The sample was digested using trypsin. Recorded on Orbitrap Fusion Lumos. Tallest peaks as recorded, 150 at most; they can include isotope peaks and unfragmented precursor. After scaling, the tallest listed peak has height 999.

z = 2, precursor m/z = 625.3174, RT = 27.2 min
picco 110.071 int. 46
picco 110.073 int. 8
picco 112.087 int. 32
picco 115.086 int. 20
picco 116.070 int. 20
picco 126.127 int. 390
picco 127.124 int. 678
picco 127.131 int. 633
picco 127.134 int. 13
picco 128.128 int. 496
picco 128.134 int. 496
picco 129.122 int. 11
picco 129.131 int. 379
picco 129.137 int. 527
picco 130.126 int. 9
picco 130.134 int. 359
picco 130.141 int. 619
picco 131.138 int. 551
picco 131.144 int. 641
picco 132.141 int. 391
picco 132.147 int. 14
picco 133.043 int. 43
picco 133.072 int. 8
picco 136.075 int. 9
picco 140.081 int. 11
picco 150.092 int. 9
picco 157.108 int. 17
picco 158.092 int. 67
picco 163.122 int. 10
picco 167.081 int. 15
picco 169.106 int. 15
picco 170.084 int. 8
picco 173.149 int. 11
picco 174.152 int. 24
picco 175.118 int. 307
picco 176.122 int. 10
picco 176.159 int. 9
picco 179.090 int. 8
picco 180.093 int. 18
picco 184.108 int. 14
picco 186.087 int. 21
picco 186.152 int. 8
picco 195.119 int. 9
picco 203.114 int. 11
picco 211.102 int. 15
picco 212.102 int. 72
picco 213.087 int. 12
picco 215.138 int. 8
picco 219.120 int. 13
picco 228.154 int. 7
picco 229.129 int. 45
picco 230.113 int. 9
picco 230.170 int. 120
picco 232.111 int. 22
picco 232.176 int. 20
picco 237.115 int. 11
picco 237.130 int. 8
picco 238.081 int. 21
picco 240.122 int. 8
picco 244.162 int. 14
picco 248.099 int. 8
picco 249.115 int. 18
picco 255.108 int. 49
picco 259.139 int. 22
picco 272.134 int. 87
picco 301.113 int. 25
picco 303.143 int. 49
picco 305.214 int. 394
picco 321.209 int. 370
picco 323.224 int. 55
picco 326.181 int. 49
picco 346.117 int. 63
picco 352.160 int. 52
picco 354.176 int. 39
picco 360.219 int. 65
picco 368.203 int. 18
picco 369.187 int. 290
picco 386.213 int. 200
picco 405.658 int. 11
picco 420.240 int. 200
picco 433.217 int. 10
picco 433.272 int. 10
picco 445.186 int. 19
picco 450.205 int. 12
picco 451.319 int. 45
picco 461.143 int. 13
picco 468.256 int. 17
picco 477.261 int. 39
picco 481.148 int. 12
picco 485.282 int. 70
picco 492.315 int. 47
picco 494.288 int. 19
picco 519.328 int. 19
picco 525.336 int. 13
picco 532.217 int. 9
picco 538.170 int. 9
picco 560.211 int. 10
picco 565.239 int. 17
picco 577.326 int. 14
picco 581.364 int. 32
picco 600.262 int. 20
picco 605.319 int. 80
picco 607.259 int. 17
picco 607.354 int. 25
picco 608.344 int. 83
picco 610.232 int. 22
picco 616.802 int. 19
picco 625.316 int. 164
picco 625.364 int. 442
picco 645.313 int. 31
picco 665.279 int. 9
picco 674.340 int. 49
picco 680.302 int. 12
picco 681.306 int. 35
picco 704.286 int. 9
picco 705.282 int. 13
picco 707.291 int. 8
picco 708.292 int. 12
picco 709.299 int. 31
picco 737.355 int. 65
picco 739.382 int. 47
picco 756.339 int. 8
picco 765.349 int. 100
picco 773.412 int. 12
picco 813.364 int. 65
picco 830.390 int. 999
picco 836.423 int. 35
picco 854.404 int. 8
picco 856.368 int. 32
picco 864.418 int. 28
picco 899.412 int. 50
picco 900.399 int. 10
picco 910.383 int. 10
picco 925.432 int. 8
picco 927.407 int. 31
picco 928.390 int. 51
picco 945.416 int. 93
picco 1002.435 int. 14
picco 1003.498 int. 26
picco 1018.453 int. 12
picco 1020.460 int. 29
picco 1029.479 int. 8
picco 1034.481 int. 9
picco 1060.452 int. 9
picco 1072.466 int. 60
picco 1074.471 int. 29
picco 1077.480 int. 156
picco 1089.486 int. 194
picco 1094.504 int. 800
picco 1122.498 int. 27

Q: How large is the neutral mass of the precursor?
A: A neutral mass of 1248.620 Da follows from (m/z − 1.00728) × 2.

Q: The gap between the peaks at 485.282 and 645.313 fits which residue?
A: Peak-to-peak difference 160.031; matches cysteine (C) with carbamidomethylation, residue mass 160.031.

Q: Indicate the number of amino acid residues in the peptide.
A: Residue count: 8.

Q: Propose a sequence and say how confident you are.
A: [TMTpro]-N[Deamidated]GQC[Carbamidomethyl]VPNR (0.99)

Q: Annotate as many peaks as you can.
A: 112.087 -> immonium R-NH3 | 126.127 -> tag reporter | 127.124 -> tag reporter | 127.131 -> tag reporter | 127.134 -> tag reporter | 128.128 -> tag reporter | 128.134 -> tag reporter | 129.131 -> tag reporter | 129.137 -> tag reporter | 130.134 -> tag reporter | 130.141 -> tag reporter | 131.138 -> tag reporter | 131.144 -> tag reporter | 132.141 -> tag reporter | 132.147 -> tag reporter | 133.043 -> immonium C(cam) | 157.108 -> y1-H2O | 158.092 -> y1-NH3 | 175.118 -> y1 | 176.122 -> y1 isotope | 272.134 -> y2-NH3 | 305.214 -> tag ion | 346.117 -> int GQC[Carbamidomethyl] | 368.203 -> y3-H2O | 369.187 -> y3-NH3 | 386.213 -> y3 | 420.240 -> b1 | 445.186 -> int GQC[Carbamidomethyl]V | 468.256 -> y4-NH3 | 477.261 -> b2 | 485.282 -> y4 | 577.326 -> a3 | 605.319 -> b3 | 616.802 -> precursor-NH3++ | 625.316 -> precursor++ | 645.313 -> y5 | 737.355 -> a4 | 756.339 -> y6-NH3 | 765.349 -> b4 | 813.364 -> y7-NH3 | 830.390 -> y7 | 836.423 -> a5 | 864.418 -> b5

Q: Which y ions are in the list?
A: y1, y3, y4, y5 and y7.